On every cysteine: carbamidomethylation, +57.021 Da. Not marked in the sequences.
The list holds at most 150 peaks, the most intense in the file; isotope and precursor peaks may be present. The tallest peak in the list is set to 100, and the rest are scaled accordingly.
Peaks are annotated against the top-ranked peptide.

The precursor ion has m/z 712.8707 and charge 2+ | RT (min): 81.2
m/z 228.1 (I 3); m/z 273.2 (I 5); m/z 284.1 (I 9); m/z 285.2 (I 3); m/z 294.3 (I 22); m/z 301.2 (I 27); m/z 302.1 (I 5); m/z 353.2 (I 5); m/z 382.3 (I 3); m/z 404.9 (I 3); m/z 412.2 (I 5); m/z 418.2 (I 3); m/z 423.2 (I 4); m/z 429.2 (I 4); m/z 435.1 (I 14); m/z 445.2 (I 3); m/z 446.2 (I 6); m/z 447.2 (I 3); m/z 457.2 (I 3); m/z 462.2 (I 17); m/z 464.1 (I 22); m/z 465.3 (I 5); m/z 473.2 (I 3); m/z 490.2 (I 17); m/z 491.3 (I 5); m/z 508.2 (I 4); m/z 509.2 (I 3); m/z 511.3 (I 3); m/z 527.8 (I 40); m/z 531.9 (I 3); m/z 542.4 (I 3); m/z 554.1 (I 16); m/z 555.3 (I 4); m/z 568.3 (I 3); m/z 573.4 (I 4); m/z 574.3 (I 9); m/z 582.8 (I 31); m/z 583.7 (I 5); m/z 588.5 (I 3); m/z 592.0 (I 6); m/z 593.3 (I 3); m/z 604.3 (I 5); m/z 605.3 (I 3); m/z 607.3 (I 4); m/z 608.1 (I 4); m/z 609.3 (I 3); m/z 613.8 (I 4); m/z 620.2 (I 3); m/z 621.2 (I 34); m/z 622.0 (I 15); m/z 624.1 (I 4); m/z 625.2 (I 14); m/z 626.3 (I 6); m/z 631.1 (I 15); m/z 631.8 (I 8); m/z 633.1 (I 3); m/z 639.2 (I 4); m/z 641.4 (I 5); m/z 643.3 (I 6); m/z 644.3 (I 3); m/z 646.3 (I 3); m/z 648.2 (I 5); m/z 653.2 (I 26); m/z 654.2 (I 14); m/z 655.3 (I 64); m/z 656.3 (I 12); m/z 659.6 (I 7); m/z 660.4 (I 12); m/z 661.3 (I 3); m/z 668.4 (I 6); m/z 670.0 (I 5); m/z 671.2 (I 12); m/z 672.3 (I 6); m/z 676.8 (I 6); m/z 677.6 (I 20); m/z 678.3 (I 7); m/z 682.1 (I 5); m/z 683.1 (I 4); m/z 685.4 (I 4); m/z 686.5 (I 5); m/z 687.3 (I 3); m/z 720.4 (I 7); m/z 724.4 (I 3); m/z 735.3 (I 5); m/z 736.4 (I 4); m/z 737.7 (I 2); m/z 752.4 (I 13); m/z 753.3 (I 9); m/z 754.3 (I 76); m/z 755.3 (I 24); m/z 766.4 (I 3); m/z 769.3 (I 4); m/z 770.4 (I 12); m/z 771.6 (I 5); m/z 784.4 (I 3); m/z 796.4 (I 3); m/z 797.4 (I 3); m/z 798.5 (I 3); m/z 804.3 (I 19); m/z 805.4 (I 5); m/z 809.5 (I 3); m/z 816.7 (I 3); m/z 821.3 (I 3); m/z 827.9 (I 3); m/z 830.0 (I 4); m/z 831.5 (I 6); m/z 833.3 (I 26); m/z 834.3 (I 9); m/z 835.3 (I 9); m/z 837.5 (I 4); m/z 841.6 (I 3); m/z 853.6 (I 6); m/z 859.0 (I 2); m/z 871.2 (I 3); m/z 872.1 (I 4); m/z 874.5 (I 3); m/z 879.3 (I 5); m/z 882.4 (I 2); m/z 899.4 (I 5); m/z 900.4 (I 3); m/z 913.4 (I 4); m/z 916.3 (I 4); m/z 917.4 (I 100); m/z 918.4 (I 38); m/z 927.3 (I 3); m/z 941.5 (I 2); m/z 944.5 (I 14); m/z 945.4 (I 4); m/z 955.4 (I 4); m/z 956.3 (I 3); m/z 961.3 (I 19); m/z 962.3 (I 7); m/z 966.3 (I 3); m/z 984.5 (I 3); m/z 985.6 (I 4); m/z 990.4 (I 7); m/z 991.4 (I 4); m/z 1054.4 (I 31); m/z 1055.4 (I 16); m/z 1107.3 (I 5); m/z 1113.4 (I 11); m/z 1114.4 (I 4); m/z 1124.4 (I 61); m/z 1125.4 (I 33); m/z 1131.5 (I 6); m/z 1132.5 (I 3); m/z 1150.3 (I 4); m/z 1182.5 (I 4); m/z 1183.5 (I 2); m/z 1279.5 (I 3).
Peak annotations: {"294.3": "y2", "423.2": "y3", "554.1": "y4", "655.3": "y5", "754.3": "y6", "917.4": "y7", "1054.4": "y8", "527.8": "y8++", "1182.5": "y9", "508.2": "b4", "671.2": "b5", "770.4": "b6", "1131.5": "b9", "899.4": "y7-H2O", "582.8": "y9-H2O++", "490.2": "b4-H2O", "653.2": "b5-H2O", "752.4": "b6-H2O", "1113.4": "b9-H2O", "555.3": "y4 M+1", "656.3": "y5 M+1", "672.3": "b5 M+1", "755.3": "y6 M+1", "771.6": "b6 M+1", "918.4": "y7 M+1", "1055.4": "y8 M+1", "1132.5": "b9 M+1", "1183.5": "y9 M+1"}
Rank 1: ELQHYVTMELR(+6)
Estimated confidence: near certain, 99%
Monoisotopic mass: 1423.7225 Da; Share of listed intensity explained: 43%; Bond coverage: 8 of 10; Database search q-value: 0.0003; Protein match: Serine/threonine-protein kinase mTOR (MTOR, P42345); Protein's organism: Homo sapiens; Residues whose order the peaks leave open: E1-L2, L10-R11

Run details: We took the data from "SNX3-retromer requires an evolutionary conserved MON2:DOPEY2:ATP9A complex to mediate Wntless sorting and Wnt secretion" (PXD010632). Source species: Homo sapiens. Sample conditions: strain: RPE-1; material: cell lysate; extract: GFP nanotrap immunoprecipitation; silac channels: GFP (light), GFP-SNX3 (medium), GFP-SNX12 (heavy). Enzyme: trypsin. Instrument and fragmentation method: LTQ Orbitrap Velos, CID. Fragment m/z values are accurate only to about 0.5.